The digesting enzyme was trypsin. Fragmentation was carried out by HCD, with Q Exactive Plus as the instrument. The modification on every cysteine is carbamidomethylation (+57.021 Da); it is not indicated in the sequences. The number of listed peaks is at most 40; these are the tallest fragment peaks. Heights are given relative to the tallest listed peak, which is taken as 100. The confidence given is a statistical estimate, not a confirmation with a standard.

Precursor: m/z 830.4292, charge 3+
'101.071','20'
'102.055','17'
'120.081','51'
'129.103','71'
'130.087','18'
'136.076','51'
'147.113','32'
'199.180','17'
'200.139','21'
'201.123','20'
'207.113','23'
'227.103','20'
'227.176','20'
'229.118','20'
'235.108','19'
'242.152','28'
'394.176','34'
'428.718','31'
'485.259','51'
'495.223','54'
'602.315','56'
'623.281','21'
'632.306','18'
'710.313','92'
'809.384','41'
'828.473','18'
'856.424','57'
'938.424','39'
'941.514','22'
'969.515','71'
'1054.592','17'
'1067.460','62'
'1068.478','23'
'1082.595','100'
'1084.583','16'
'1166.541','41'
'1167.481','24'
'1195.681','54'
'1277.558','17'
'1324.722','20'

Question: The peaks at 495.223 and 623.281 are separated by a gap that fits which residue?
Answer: The separation is 128.058, consistent with glutamine (Q) at residue mass 128.059.

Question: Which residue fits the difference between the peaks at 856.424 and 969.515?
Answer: With a residue mass of 113.084, leucine or isoleucine (L/I) matches the gap of 113.091.

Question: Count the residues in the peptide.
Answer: 21 residues.

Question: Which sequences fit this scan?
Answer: TRLENQNLLIQVEEVSQTCSK
Chance of being right: 99%
Other contenders: nothing close

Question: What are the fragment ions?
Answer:
ion	m/z
immonium Q	101.071
immonium E	102.055
y1-H2O	129.103
y1-NH3	130.087
y1	147.113
internal LL-CO	199.180
internal VE-CO	201.123
internal LL	227.176
internal VE	229.118
internal IQ	242.152
y3	394.176
b7++	428.718
b8++	485.259
y4	495.223
y5	623.281
y6	710.313
y7	809.384
b7	856.424
y8	938.424
a8	941.514
b8	969.515
y9	1067.460
b9	1082.595
y10	1166.541
b10	1195.681
y11-NH3	1277.558

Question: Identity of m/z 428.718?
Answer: The identity of the m/z 428.718 peak is b7++: the first 7 residues (TRLENQN), charge 2+.

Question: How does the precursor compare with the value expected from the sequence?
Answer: With a calculated m/z of 830.4270, the error comes to +2.7 ppm.